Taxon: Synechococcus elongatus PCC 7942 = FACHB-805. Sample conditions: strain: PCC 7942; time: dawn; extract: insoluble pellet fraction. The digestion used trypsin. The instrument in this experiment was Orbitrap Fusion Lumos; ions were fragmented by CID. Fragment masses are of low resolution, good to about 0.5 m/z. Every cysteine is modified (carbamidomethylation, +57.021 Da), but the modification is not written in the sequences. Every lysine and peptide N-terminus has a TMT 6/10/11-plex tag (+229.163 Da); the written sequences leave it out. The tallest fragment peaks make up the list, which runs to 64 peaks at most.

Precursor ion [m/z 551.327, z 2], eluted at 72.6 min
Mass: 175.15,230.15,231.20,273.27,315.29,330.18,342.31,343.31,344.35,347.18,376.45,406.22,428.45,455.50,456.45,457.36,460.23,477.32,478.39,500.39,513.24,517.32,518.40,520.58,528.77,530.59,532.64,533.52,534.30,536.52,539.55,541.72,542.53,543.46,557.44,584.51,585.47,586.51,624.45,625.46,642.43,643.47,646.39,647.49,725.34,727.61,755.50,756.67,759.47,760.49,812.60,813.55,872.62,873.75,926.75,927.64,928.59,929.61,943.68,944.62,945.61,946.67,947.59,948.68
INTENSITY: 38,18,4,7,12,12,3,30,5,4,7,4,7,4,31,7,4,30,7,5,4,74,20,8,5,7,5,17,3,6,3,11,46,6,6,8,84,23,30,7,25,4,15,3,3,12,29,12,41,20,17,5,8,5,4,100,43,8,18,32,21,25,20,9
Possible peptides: {"LLEGLGDR": 0.99}
Modified residues: only the fixed ones
Theoretical neutral mass: 1100.6393 Da
Backbone bonds with an ion: 7 of 7
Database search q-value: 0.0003
Source protein: DUF1350 domain-containing protein (Synpcc7942_1022, Q31PG7)
Residues: 43-50
Observed mass: 1100.639 Da
Residues whose order the peaks leave open: none
Ions assigned: 175.15: y1, 347.18: y3, 460.23: y4, 517.32: y5, 646.39: y6, 759.47: y7, 343.31: b1, 456.45: b2, 585.47: b3, 642.43: b4, 755.50: b5, 812.60: b6, 927.64: b7, 273.27: y2-NH3, 330.18: y3-NH3, 500.39: y5-NH3, 624.45: b4-H2O, 315.29: a1, 428.45: a2, 557.44: a3, 542.53: parent-H2O(2+), 457.36: b2 13C, 518.40: y5 13C, 586.51: b3 13C, 625.46: b4-H2O 13C, 643.47: b4 13C, 647.49: y6 13C, 756.67: b5 13C, 760.49: y7 13C, 813.55: b6 13C, 928.59: b7 13C